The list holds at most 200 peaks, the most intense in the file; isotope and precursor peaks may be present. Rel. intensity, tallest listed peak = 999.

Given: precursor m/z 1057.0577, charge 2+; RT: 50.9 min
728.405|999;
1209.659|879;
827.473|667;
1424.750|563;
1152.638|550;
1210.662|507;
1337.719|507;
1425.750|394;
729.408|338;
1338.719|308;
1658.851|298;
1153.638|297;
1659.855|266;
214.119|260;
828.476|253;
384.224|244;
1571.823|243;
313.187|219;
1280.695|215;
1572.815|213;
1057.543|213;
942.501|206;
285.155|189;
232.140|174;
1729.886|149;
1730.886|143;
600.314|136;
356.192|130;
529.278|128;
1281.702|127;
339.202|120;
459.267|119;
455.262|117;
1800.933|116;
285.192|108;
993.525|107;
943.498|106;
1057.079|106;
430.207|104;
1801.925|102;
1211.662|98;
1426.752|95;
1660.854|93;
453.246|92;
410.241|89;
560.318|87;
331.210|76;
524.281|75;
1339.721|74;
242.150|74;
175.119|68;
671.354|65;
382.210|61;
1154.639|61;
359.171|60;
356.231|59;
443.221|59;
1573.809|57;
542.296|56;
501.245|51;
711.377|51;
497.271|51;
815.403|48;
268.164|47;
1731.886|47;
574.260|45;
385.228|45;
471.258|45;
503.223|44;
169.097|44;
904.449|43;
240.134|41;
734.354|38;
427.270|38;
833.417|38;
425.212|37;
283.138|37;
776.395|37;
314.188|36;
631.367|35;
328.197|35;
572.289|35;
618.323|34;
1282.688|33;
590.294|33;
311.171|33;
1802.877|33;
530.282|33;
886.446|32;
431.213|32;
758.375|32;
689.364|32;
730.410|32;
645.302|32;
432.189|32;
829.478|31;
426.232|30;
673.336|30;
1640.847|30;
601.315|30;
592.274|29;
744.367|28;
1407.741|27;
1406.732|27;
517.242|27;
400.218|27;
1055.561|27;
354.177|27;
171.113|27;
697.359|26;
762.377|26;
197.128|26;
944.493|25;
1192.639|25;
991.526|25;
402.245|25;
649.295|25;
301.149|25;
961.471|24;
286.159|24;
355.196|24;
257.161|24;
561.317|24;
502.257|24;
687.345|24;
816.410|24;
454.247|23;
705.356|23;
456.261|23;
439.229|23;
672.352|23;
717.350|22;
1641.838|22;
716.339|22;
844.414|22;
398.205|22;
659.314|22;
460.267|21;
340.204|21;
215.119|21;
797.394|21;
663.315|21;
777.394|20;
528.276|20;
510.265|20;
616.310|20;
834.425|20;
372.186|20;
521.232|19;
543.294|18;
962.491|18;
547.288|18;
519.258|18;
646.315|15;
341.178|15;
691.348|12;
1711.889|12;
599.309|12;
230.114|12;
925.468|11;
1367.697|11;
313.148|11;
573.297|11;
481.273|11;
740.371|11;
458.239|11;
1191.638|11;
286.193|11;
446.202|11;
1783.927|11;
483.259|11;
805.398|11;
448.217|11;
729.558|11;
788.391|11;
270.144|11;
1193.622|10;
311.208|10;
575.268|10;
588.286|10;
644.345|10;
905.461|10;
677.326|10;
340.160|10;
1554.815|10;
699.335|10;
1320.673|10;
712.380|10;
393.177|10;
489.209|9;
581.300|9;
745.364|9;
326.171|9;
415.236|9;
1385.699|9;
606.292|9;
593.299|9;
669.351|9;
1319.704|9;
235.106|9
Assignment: AAAVAASFSGAGPIDVPATGAVGR
Assignment confidence: 0.99
PTMs: none | Calculated mass: 2112.0964 Da | Precursor error: +2.1 ppm | Share of listed intensity explained: 79% | Backbone bonds with an ion: 19 of 23 | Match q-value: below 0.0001 | Protein match: 6-phosphogluconolactonase (devB, Q0RH15) | Location: 223-246 | Organism: Frankia alni | Stretches of unproven order: P13-I14, P17-A18
Matched peaks: y8 = 728.41, y13 = 1209.66, y9 = 827.47, y16 = 1424.75, y12 = 1152.64, y13 isotope = 1210.66, y15 = 1337.72, y16 isotope = 1425.75, y8 isotope = 729.41, y15 isotope = 1338.72, y18 = 1658.85, y12 isotope = 1153.64, y18 isotope = 1659.86, b3 = 214.12, y9 isotope = 828.48, b5 = 384.22, y17 = 1571.82, b4 = 313.19, y14 = 1280.70, y17 isotope = 1572.82, y10 = 942.50, internal GAVG = 285.16, y2 = 232.14, y19 = 1729.89, y19 isotope = 1730.89, y14 isotope = 1281.70, internal AGPI = 339.20, y5 = 459.27, b6 = 455.26, y20 = 1800.93, a4 = 285.19, y10 isotope = 943.50, y20 isotope = 1801.93, y13 2nd isotope = 1211.66, y16 2nd isotope = 1426.75, y18 2nd isotope = 1660.85, y6 = 560.32, y3 = 331.21, b7-H2O = 524.28, y15 2nd isotope = 1339.72, internal AAV = 242.15, y1 = 175.12, b8-H2O = 671.35, y12 2nd isotope = 1154.64, a5 = 356.23, y17 2nd isotope = 1573.81, b7 = 542.30, y8-NH3 = 711.38, internal PATGAV = 497.27, b10-H2O = 815.40, internal GPI = 268.16, y19 2nd isotope = 1731.89, b5 isotope = 385.23, internal PA = 169.10, b11 = 904.45, a6 = 427.27, b10 = 833.42, internal GAGP = 283.14, b9 = 776.40, b4 isotope = 314.19, b11-H2O = 886.45, b8 = 689.36, y8 2nd isotope = 730.41, y9 2nd isotope = 829.48, y18-H2O = 1640.85, y16-H2O isotope = 1407.74, y16-H2O = 1406.73, internal AV = 171.11, internal VP = 197.13, y13-NH3 = 1192.64, y4 = 402.25, internal ATGA = 301.15, b12 = 961.47, internal GAVG isotope = 286.16, y6 isotope = 561.32, b10-H2O isotope = 816.41, b6 isotope = 456.26, b8-H2O isotope = 672.35, y18-H2O isotope = 1641.84, internal PATGA = 398.21, y5 isotope = 460.27, internal AGPI isotope = 340.20, b9 isotope = 777.39, b10 isotope = 834.43, b7 isotope = 543.29, internal AAS = 230.11, y10-NH3 = 925.47, b16-H2O = 1367.70, y13-H2O = 1191.64, a4 isotope = 286.19, internal PAT = 270.14, y8-NH3 isotope = 712.38, internal ASFS = 393.18, internal PID = 326.17, b16 = 1385.70, y15-H2O = 1319.70, internal SF = 235.11

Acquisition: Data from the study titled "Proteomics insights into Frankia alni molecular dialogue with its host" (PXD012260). The sample was sourced from Frankia alni ACN14a. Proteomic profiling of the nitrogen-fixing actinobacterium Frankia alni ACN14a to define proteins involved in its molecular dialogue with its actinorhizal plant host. Sample conditions: strain: ACN14a. The protease here was trypsin. What were the spectra measured on? Q Exactive.